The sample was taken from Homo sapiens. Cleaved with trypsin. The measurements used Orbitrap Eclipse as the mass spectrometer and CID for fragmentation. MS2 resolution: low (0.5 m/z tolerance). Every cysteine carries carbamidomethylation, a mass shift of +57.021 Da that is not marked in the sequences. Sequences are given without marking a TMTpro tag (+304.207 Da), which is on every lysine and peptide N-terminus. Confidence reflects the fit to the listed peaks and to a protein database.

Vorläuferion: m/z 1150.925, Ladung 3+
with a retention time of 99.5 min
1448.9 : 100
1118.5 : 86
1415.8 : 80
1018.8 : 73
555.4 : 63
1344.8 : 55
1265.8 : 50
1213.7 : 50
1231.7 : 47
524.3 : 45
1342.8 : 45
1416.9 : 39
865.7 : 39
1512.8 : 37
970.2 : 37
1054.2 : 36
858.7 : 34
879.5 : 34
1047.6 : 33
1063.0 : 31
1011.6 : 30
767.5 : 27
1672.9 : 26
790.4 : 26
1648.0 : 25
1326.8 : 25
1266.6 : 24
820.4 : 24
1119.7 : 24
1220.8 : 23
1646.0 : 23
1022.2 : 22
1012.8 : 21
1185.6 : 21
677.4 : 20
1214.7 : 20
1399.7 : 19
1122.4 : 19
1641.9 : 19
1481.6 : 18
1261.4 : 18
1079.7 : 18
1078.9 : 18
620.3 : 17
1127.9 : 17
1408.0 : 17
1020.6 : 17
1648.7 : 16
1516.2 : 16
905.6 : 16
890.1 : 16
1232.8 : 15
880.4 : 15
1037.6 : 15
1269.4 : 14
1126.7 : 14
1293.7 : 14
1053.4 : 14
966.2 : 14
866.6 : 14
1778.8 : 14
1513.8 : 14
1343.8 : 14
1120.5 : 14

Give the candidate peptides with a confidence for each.
DAEGLQELALAPCHEWLSDEDLVPVLAR (0.99)

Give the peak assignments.
524.3 b7²⁺ | 555.4 y5 | 620.3 b3 | 677.4 b4 | 767.5 y7 | 790.4 b5 | 890.1 y15²⁺ | 905.6 b14²⁺ | 970.2 y16²⁺ or b15²⁺ | 1011.6 y9 | 1012.8 y9 iso1 | 1018.8 y17²⁺ | 1047.6 b7 | 1054.2 y18²⁺ | 1063.0 b16²⁺ | 1126.7 y10 | 1213.7 y11 | 1220.8 b19²⁺ | 1231.7 b9 | 1232.8 b9 iso1 | 1326.8 y12 | 1342.8 b21²⁺ | 1344.8 b10 | 1415.8 b11 | 1416.9 b11 iso1 | 1448.9 b23²⁺ | 1512.8 y13 or b12 | 1516.2 y27²⁺ | 1641.9 y14 | 1672.9 b13 | 1778.8 y15

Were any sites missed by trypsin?
Count: 0.

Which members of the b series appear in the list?
b3, b4, b5, b7, b9, b10, b11, b13, b14, b16, b19, b21 and b23.